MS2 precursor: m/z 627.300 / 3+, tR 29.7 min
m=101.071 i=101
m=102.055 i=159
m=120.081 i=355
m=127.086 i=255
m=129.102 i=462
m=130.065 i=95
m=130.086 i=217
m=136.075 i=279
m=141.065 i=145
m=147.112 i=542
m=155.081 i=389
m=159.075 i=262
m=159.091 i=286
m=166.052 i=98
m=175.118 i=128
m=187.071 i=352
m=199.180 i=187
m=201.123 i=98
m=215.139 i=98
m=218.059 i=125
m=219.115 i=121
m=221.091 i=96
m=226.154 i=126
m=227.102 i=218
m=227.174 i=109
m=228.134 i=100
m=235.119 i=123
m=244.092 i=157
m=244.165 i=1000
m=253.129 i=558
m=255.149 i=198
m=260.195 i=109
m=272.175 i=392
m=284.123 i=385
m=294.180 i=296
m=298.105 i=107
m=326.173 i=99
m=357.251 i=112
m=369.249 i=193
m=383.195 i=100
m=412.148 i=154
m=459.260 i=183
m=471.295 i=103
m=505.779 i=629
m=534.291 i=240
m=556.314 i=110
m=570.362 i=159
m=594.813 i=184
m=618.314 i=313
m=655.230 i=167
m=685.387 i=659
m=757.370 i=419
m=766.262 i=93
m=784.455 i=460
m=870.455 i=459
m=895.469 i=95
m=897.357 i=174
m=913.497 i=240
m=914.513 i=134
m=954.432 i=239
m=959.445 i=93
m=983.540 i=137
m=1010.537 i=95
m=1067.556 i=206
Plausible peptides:
* KLEEEQIILEDQNC(+47.98)K, 0.90
Calculated mass: 1878.8881 Da
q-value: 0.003
Organism: Homo sapiens
Neutral mass: 1878.878 Da
Marked peaks:
101.071  immonium Q
102.055  immonium E
129.102  y1-18
130.086  y1-17
147.112  y1
298.105  y2
412.148  y3
655.230  y5
757.370  b6
766.262  y6-18
870.455  b7
897.357  y7
983.540  b8

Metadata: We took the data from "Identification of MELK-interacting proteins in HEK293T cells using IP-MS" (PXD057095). The sample comes from Homo sapiens. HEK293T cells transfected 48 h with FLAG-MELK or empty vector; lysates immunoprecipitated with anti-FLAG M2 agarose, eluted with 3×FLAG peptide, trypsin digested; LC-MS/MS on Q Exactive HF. Sample details: strain: HEK293T; material: cell lysate; extract: anti-FLAG immunoprecipitate, 3×FLAG peptide eluate; time: 48 h after transfection. Proteins were proteolysed with trypsin. Which instrument and fragmentation? Q Exactive HF and HCD.